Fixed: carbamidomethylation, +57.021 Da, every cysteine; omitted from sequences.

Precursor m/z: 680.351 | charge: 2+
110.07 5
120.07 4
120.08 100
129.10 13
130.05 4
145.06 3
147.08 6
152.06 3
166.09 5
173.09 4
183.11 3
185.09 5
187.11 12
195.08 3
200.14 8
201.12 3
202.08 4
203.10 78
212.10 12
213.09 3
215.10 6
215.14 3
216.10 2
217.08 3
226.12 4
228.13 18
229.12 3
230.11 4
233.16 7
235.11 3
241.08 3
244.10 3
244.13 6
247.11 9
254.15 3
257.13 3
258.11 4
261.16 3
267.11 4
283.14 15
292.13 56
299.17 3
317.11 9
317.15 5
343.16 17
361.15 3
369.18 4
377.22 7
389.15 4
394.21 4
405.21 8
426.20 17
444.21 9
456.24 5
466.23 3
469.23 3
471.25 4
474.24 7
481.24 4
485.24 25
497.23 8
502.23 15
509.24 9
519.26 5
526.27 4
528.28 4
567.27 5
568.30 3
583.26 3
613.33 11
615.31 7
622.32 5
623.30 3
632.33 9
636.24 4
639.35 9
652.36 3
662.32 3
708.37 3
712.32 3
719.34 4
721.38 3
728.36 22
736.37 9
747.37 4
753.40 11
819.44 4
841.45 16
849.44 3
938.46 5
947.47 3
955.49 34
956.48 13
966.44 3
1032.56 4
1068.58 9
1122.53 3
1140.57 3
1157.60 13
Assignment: SGFINLDKPANPS
Estimated probability: 99%
Not ruled out: none found
Mods: none; Backbone bonds with an ion: 9 of 12; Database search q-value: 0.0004
Assigned peaks: 203.10 is y2+ | 317.15 is y3+ | 485.24 is y5+ | 613.33 is y6+ | 728.36 is y7+ | 841.45 is y8+ | 955.49 is y9+ | 1068.58 is y10+ | 145.06 is b2+ | 292.13 is b3+ | 405.21 is b4+ | 519.26 is b5+ | 632.33 is b6+ | 747.37 is b7+ | 1157.60 is b11+ | 185.09 is y2-H2O+ | 938.46 is y9-NH3+ | 502.23 is b5-NH3+ | 615.31 is b6-NH3+ | 1140.57 is b11-NH3+ | 377.22 is a4+ | 200.14 is IN-CO internal | 201.12 is LD-CO internal | 212.10 is NP internal | 228.13 is IN internal | 229.12 is LD internal | 233.16 is FI-CO internal | 244.13 is DK internal | 261.16 is FI internal | 283.14 is PAN internal | 343.16 is NLD internal | 471.25 is NLDK internal | 120.08 is imm F

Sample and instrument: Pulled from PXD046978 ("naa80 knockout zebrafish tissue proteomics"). Taxon: Danio rerio. Conditions of this sample: material: gut; genotype: wild type. Protease: trypsin. Instrument = Orbitrap Exploris 480; fragmentation = HCD.